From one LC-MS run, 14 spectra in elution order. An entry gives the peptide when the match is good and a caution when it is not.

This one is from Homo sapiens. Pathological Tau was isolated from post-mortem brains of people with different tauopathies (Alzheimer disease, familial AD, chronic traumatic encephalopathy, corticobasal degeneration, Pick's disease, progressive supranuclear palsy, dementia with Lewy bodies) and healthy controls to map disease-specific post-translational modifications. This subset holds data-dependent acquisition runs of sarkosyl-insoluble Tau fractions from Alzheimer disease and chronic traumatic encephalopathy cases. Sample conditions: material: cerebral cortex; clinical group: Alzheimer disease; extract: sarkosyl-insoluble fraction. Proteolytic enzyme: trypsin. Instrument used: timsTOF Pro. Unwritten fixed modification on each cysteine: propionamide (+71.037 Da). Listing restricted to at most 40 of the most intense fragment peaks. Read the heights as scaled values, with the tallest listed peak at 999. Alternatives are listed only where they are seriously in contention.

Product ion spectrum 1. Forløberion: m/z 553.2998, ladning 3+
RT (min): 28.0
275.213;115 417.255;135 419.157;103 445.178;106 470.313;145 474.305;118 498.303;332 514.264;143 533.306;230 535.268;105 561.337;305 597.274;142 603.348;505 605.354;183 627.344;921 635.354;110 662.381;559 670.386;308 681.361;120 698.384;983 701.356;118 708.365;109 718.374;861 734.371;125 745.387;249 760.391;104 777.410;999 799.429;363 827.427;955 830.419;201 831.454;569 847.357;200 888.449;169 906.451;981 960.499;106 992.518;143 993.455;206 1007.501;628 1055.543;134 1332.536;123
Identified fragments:
- 275.213: y2
- 603.348: y5
- 718.374: y6
- 831.454: y7
- 960.499: y8
- 498.303: b4
- 627.344: b5
- 698.384: b6
- 827.427: b7
- 1055.543: b9
- 701.356: y6-NH3
- 681.361: b6-NH3
- 470.313: a4
- 670.386: a6
- 799.429: a7
First choice: VRELEAELDAEQKK
Confidence: 99%
Modifications: none | Calculated monoisotopic mass: 1656.8683 Da | Share of listed intensity explained: 50% | From protein: Myosin-7B (MYH7B, A7E2Y1)

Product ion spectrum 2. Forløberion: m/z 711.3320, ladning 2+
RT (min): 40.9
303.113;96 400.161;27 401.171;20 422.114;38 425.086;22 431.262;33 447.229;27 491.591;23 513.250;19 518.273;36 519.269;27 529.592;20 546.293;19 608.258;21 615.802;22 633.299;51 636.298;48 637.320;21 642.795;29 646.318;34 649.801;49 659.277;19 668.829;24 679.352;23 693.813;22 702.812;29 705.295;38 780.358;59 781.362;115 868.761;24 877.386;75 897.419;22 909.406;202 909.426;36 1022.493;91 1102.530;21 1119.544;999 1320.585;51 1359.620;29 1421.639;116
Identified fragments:
- 447.229: y4
- 518.273: y5
- 633.299: y6
- 780.358: y7
- 909.406: y8
- 1022.493: y9
- 1119.544: y10
- 303.113: b2
- 400.161: b3
- 513.250: b4
- 1102.530: y10-NH3
- 615.802: y11-NH3^2
- 702.812: parent-NH3^2
First choice: CQPIEFDATGNR
Confidence: 99%
Modifications: only the fixed ones | Calculated monoisotopic mass: 1420.6405 Da | Share of listed intensity explained: 63% | From protein: Integrin alpha-V (ITGAV, P06756)

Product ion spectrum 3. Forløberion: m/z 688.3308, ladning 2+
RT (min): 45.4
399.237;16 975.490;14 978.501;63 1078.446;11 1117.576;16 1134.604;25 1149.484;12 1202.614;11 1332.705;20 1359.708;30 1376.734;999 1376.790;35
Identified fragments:
- 1078.446: y9
- 1149.484: y10
First choice: ILACDDLDEAAR
Confidence: 60%

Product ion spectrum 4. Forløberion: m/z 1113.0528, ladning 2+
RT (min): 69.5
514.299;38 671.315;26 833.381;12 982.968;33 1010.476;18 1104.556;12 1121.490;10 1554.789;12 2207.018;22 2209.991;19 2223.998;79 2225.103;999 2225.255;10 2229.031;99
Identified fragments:
- 514.299: y4
- 1554.789: y14
- 671.315: b6
- 1010.476: b9
- 1104.556: parent-NH3^2
- 2225.103: parent
First choice: TVEHGFPNQPSALAFDPELR
Confidence: 60%

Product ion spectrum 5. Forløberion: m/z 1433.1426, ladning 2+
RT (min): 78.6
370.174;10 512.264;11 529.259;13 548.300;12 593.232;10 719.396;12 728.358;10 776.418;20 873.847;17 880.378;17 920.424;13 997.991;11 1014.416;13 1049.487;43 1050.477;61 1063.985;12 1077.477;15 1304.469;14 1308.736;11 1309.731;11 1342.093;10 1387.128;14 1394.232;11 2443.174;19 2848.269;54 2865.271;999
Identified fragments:
- 548.300: y5
- 776.418: y7
- 529.259: b6
- 1049.487: b10
- 2865.271: parent
First choice: LAEGSAYEEVPTSMMYSENDISNSIK
Confidence: 60%

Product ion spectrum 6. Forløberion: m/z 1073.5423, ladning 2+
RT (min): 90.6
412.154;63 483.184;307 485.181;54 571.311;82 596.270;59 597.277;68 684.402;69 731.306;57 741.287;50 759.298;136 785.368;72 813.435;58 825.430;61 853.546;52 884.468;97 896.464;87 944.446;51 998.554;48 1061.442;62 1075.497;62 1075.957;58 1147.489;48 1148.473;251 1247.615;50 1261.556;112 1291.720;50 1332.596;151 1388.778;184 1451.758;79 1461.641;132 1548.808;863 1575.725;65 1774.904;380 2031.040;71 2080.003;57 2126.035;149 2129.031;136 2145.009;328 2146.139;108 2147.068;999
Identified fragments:
- 853.546: y8
- 1291.720: y12
- 1388.778: y13
- 1774.904: y16
- 1461.641: b14
- 741.287: b7-NH3
First choice: NGSLPDCPPPEDPAIAQLLK
Confidence: 90%
Modifications: only the fixed ones | Calculated monoisotopic mass: 2145.0776 Da | Share of listed intensity explained: 14% | From protein: Phosphoinositide 3-kinase regulatory subunit 4 (PIK3R4, Q99570)

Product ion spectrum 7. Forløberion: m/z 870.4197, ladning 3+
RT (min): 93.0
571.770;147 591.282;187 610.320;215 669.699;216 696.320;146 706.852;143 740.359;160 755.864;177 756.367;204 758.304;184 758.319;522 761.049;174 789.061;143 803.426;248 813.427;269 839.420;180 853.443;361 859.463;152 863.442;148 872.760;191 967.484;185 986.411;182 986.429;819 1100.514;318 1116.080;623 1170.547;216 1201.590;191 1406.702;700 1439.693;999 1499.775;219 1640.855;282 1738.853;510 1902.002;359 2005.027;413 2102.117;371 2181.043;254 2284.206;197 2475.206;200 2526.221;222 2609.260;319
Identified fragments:
- 758.319: y6
- 986.429: y8
- 1170.547: y10
- 740.359: b7
- 853.443: b8
- 967.484: b9
- 1439.693: b13
- 755.864: b14^2
- 1738.853: b16
- 756.367: b14^2 13C
First choice: KADPQEAINCLNAAIDIYTDM[Oxidation]GR
Confidence: 90%
Modifications: oxidation on M21 | Calculated monoisotopic mass: 2608.2261 Da | Share of listed intensity explained: 35% | From protein: Beta-soluble NSF attachment protein (NAPB, Q9H115)

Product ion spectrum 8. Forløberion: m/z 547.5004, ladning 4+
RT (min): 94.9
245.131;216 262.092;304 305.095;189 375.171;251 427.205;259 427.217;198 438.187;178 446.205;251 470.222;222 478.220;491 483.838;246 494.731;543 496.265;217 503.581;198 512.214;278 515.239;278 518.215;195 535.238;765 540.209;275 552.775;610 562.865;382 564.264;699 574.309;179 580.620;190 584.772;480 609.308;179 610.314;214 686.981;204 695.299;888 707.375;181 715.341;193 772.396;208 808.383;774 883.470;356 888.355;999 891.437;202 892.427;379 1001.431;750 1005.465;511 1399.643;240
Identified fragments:
- 427.205: y3
- 564.264: y4
- 695.299: y5
- 808.383: y6
- 478.220: y7^2
- 535.238: y8^2
- 584.772: y9^2
- 515.239: y16^4
- 1005.465: y8-CH4SO
- 552.775: y9-CH4SO^2
- 888.355: b7-H2O
- 1001.431: b8-H2O
- 245.131: internal-LM
- 375.171: internal-NM[Oxidation]L
First choice: EPDCFKDIVNM[Oxidation]LMHHDR
Confidence: 90%
Modifications: oxidation on M11 | Calculated monoisotopic mass: 2185.9707 Da | Share of listed intensity explained: 55% | From protein: Glycogen phosphorylase, brain form (PYGB, P11216)

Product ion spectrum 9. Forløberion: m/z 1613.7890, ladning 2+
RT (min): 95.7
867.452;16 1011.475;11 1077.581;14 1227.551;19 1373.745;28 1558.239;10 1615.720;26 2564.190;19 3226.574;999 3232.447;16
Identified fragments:
- 867.452: y7
- 1077.581: y9
- 1373.745: y12
- 1011.475: b8
- 1227.551: b10
- 3226.574: parent
First choice: IPEDEIWQSEPESVDVPAQPITTTFLER
Confidence: 60%

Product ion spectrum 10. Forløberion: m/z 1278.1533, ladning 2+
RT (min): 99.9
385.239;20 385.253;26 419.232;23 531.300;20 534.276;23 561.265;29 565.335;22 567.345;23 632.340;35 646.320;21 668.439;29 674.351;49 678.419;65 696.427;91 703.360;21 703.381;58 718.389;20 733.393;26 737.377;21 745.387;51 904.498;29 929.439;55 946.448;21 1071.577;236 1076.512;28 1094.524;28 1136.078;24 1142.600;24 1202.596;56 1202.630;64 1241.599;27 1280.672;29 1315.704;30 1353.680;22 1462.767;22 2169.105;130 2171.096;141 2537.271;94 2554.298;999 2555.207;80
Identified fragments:
- 632.340: y6
- 1071.577: y11
- 1202.630: y12
- 1315.704: y13
- 1462.767: y14
- 561.265: b5
- 674.351: b6
- 745.387: b7
- 1353.680: b12
- 929.439: b9-NH3
- 1076.512: b10-NH3
First choice: FQDAVLANSFFIMPATVADATAVR
Confidence: 90%
Modifications: none | Calculated monoisotopic mass: 2554.2890 Da | Share of listed intensity explained: 22% | From protein: E3 ubiquitin-protein ligase UBR4 (UBR4, Q5T4S7)

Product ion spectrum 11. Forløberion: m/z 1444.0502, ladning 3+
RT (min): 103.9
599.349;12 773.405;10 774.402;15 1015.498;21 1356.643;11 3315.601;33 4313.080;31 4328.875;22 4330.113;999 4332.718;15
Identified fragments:
- 599.349: y5
- 773.405: y6
- 1015.498: y8
- 3315.601: b29
- 4330.113: parent
First choice: FLGPEIFFHPEFANPDFTQPISEVVDEVIQNCPIDVR
Confidence: 60%

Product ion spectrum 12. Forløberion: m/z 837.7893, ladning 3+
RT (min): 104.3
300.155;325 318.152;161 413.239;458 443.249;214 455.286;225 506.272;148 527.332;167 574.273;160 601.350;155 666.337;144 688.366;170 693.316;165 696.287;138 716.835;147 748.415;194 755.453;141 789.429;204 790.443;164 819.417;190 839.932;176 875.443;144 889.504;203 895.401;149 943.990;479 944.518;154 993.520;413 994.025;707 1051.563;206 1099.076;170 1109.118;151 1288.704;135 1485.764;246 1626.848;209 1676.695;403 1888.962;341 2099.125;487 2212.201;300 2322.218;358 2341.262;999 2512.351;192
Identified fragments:
- 875.443: y8
- 993.520: y17^2
- 2099.125: y18
- 2212.201: y19
- 2341.262: y20
- 300.155: b3
- 413.239: b4
- 994.025: y17^2 13C
First choice: LGELLHQGRYREALAAACEALR
Confidence: 60%

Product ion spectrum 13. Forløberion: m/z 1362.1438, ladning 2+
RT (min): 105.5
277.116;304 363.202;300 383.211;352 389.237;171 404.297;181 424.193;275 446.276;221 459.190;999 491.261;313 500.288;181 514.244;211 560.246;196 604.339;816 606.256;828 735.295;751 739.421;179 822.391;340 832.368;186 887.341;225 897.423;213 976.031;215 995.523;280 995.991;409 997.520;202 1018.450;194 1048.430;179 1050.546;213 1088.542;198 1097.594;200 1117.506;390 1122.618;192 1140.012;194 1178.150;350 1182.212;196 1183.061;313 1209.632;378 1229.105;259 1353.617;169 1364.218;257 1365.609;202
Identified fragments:
- 363.202: y3
- 491.261: y4
- 604.339: y5
- 1122.618: y9
- 1209.632: y10
- 459.190: b4
- 606.256: b5
- 735.295: b6
- 1018.450: b8
- 1117.506: b9
- 1050.546: y17-H2O^2
- 1353.617: parent-NH3^2
- 383.211: internal-PWV
First choice: [Gln->pyro-Glu]-QAEFFEPWVYSFSYELILQSTR
Confidence: 90%
Modifications: cyclisation to pyroglutamate on the N-terminus | Calculated monoisotopic mass: 2722.2955 Da | Share of listed intensity explained: 48% | From protein: DNA-dependent protein kinase catalytic subunit (PRKDC, P78527)

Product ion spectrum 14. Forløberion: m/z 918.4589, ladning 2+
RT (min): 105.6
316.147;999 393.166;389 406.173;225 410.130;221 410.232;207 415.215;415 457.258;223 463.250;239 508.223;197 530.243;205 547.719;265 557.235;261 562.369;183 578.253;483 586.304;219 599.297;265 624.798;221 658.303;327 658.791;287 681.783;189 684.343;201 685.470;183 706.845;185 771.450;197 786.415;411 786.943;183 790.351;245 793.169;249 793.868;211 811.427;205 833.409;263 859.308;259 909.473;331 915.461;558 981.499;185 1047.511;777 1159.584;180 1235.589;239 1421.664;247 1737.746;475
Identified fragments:
- 786.415: y6
- 915.461: y7
- 1159.584: y9
- 1421.664: y11
- 316.147: b3
- 415.215: b4
- 530.243: b5
First choice: TDVVDFLMETFIMFK
Confidence: 90%
Modifications: none | Calculated monoisotopic mass: 1834.8885 Da | Share of listed intensity explained: 26% | From protein: Dedicator of cytokinesis protein 1 (DOCK1, Q14185)